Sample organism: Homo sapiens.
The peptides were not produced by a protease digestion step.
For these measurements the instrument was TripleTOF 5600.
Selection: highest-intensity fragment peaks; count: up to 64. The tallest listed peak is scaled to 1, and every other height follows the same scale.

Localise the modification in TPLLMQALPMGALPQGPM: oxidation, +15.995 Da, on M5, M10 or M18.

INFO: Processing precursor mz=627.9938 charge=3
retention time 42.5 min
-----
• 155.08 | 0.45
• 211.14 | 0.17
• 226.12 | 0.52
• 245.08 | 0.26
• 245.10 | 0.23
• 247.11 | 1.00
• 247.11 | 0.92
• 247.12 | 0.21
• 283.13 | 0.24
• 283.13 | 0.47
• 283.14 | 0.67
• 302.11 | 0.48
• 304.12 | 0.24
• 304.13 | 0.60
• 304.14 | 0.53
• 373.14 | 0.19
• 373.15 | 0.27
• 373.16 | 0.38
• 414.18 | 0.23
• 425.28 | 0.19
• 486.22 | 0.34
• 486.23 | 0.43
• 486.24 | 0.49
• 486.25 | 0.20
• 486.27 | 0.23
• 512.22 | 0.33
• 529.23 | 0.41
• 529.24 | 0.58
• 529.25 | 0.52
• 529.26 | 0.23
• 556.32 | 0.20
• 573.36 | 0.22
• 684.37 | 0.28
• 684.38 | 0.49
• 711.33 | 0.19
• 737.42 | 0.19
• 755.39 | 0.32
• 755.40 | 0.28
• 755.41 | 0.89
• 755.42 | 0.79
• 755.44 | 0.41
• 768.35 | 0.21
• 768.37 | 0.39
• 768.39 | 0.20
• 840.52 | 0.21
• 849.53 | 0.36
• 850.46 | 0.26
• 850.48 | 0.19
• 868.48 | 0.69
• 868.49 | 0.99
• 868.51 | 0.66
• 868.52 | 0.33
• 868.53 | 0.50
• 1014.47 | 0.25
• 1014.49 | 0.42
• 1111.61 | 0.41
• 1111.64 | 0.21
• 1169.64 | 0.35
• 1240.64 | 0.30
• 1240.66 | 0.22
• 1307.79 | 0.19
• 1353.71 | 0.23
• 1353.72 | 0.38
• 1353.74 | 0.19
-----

The modification lies on M10, hence TPLLMQALPM(ox)GALPQGPM. The ions b6 at 684.38, b7 at 755.41 and b8 at 868.49 fit M10 and not M5. y2 at 247.11, y3 at 304.13 and y5 at 529.25 will fit M10 but will not fit M18.

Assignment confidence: 99%
Fragment annotation:
mz,ion
247.11,y2
283.14,internal PQG
304.13,y3
373.16,internal PM(ox)GA
414.18,y4-H2O
425.28,b4
486.24,internal PM(ox)GAL
512.22,y5-NH3
529.25,y5
556.32,b5
684.38,b6
755.41,b7
850.48,b8-H2O
868.49,b8
1014.47,y10
1240.64,b12
1353.72,b13